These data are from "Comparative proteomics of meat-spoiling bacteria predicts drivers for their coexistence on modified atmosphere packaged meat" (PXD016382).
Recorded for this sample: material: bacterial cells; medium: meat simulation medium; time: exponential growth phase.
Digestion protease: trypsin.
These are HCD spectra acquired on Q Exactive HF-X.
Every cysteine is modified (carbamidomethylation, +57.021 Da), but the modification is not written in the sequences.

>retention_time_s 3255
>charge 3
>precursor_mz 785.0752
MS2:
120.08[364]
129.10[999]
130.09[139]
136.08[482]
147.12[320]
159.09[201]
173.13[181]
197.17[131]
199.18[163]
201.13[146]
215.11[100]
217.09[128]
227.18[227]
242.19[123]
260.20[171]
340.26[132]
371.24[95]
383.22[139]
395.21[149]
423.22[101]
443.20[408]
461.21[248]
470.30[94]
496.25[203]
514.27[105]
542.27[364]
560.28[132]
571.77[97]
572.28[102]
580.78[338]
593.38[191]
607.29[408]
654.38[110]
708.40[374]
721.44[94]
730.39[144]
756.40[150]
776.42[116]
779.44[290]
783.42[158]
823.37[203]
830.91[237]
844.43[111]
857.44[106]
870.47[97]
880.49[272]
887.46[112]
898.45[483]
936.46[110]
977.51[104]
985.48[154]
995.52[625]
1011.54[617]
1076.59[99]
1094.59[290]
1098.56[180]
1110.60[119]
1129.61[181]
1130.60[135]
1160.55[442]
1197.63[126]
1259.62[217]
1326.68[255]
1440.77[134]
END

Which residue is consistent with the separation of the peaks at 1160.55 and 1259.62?
Gap 99.07: valine (V), residue mass 99.07.

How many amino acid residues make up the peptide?
A total of 21 residues.

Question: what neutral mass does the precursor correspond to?
With 1.00728 as the proton mass, (m/z − 1.00728) × 3 = 2352.204 Da.

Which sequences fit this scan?
WVHYGLTSTDVVDTAN(deam)GYLLK - confident, 99%

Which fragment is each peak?
- y1-H2O, 129.10
- y1-NH3, 130.09
- imm(Y), 136.08
- y1, 147.12
- imm(W), 159.09
- y2-H2O, 242.19
- y2, 260.20
- b3, 423.22
- b10-H2O++, 571.77
- b10-H2O++ 13C, 572.28
- b10++, 580.78
- y5, 593.38
- y6, 708.40
- b6, 756.40
- y7, 779.44
- b7, 857.44
- y8, 880.49
- y9-H2O, 977.51
- y9, 995.52
- y10, 1094.59
- b10, 1160.55
- b11, 1259.62